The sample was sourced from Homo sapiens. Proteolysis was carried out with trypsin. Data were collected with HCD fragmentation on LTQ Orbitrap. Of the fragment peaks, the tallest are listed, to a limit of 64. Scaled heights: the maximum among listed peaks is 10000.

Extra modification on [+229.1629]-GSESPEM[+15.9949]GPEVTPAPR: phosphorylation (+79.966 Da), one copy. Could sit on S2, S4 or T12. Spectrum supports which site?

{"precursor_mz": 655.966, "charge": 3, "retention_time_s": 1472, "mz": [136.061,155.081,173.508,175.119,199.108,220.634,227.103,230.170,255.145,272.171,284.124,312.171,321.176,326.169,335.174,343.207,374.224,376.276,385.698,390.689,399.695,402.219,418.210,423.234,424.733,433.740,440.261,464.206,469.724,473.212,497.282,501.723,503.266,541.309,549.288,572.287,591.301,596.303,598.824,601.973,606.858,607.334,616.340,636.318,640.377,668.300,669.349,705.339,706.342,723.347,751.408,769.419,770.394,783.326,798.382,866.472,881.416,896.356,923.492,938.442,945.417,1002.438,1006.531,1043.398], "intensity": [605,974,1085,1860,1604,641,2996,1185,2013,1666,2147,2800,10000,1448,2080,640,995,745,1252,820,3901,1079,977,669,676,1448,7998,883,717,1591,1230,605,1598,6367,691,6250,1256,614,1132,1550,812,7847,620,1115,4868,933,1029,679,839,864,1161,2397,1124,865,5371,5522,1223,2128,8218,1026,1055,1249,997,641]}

On the basis of b2 at 374.224 and b3 at 503.266, the site that fits is S4, not S2. It is S4, and not T12, that fits y5 at 541.309, y8 at 866.472 and y9 at 923.492. S4 carries the modification: [+229.1629]-GSES[+79.9663]PEM[+15.9949]GPEVTPAPR.

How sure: 0.99
Fragment matches: internal GP 155.081 | y1 175.119 | internal TP 199.108 | y4++ 220.634 | internal PE 227.103 | intact tag 230.170 | y2-NH3 255.145 | y2 272.171 | internal GPE 284.124 | internal PEV 326.169 | y3 343.207 | b2 374.224 | y4-NH3 423.234 | y8-H2O++ 424.733 | y8++ 433.740 | y4 440.261 | b3 503.266 | y5 541.309 | b4-H3PO4 572.287 | y6 640.377 | y7-H2O 751.408 | y7 769.419 | b6-H3PO4 798.382 | y8 866.472 | b6 896.356 | y9 923.492 | b7-H3PO4 945.417 | b8-H3PO4 1002.438 | y10-CH4SO 1006.531 | b7 1043.398